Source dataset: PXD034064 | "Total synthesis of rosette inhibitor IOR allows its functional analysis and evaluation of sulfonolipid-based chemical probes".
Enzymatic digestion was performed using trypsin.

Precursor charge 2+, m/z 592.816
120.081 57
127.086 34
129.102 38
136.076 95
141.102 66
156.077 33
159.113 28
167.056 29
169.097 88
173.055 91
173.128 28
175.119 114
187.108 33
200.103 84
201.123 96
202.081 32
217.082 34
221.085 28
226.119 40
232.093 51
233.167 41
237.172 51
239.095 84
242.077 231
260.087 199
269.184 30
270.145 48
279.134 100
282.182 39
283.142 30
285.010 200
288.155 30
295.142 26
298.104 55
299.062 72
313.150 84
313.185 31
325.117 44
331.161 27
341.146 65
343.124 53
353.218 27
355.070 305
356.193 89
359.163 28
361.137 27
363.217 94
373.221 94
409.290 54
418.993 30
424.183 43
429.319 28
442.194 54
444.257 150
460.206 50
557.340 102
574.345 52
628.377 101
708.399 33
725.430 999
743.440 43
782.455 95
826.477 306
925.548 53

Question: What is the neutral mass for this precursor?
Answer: In daltons, 1183.617, from (m/z − 1.00728) × 2.

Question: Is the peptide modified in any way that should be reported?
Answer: No, none.

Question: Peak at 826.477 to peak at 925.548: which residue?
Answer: Observed 99.071, residue mass 99.068, matched to valine (V).

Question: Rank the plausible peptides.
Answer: DGSVTPAIAPTR 99%

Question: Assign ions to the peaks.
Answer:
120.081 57 none
127.086 34 none
129.102 38 none
136.076 95 none
141.102 66 internal-PA-28
156.077 33 none
159.113 28 internal-SV-28
167.056 29 none
169.097 88 internal-PA
173.055 91 b2
173.128 28 internal-VT-28
175.119 114 y1
187.108 33 internal-SV
200.103 84 none
201.123 96 internal-VT
202.081 32 none
217.082 34 none
221.085 28 none
226.119 40 none
232.093 51 a3
233.167 41 none
237.172 51 none
239.095 84 none
242.077 231 b3-18
260.087 199 b3
269.184 30 none
270.145 48 internal-TPA
279.134 100 none
282.182 39 internal-PAI
283.142 30 none
285.010 200 none
288.155 30 internal-SVT
295.142 26 none
298.104 55 none
299.062 72 none
313.150 84 none
313.185 31 none
325.117 44 none
331.161 27 none
341.146 65 b4-18
343.124 53 none
353.218 27 internal-PAIA
355.070 305 none
356.193 89 y3-17
359.163 28 none
361.137 27 none
363.217 94 y7^2
373.221 94 y3
409.290 54 none
418.993 30 none
424.183 43 none
429.319 28 none
442.194 54 b5-18
444.257 150 y4
460.206 50 b5
557.340 102 y5
574.345 52 none
628.377 101 y6
708.399 33 y7-17
725.430 999 y7
743.440 43 none
782.455 95 none
826.477 306 y8
925.548 53 y9

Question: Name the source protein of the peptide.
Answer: VWFA domain-containing protein (PTSG_10910, F2URC9, Salpingoeca rosetta), residues 2603 to 2614.

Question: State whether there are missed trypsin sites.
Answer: Zero missed sites.

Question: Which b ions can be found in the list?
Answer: b2, b3 and b5.

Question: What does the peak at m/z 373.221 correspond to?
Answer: m/z 373.221 is due to y3, that is, the last 3 residues (PTR), charge 1+.